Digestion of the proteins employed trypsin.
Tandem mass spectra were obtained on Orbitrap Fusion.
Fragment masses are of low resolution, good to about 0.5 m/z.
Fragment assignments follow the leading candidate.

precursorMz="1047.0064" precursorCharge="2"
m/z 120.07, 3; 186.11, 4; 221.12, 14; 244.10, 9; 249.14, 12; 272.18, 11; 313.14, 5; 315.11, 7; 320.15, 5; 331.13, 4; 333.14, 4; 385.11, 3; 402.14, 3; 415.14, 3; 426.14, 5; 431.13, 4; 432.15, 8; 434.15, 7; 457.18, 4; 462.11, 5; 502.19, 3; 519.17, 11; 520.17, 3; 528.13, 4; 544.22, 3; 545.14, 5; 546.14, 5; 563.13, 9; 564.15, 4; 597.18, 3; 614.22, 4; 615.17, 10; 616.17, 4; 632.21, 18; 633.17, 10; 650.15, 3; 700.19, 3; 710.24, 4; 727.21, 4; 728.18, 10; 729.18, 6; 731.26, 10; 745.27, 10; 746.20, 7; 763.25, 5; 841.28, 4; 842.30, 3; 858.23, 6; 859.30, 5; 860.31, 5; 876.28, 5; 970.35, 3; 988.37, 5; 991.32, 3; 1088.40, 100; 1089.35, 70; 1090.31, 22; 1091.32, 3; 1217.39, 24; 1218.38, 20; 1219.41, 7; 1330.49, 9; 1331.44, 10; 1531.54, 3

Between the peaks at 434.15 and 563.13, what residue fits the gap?
They sit 128.98 apart, and that matches glutamate (E) (residue mass 129.04).

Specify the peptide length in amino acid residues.
It has 18 residues.

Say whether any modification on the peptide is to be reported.
The answer is yes: carbamidomethylation on C16.

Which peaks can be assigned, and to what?
m/z 272.18: y2
m/z 432.15: y3
m/z 519.17: y4
m/z 731.26: y6
m/z 860.31: y7
m/z 991.32: y8
m/z 1088.40: y9
m/z 1217.39: y10
m/z 1330.49: y11
m/z 249.14: b2
m/z 320.15: b3
m/z 434.15: b4
m/z 563.13: b5
m/z 650.15: b6
m/z 763.25: b7
m/z 876.28: b8
m/z 415.14: y3-NH3
m/z 502.19: y4-NH3
m/z 614.22: y5-H2O
m/z 615.17: y5-NH3
m/z 545.14: b5-H2O
m/z 745.27: b7-H2O
m/z 858.23: b8-H2O
m/z 988.37: b9-NH3
m/z 221.12: a2
m/z 632.21: y5 or b6-H2O
m/z 120.07: F immonium
m/z 520.17: y4 isotope
m/z 564.15: b5 isotope
m/z 616.17: y5-NH3 isotope
m/z 1089.35: y9 isotope
m/z 1218.38: y10 isotope

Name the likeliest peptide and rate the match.
TFANESLLEPMEVLSC[Carbamidomethyl]PR (99%)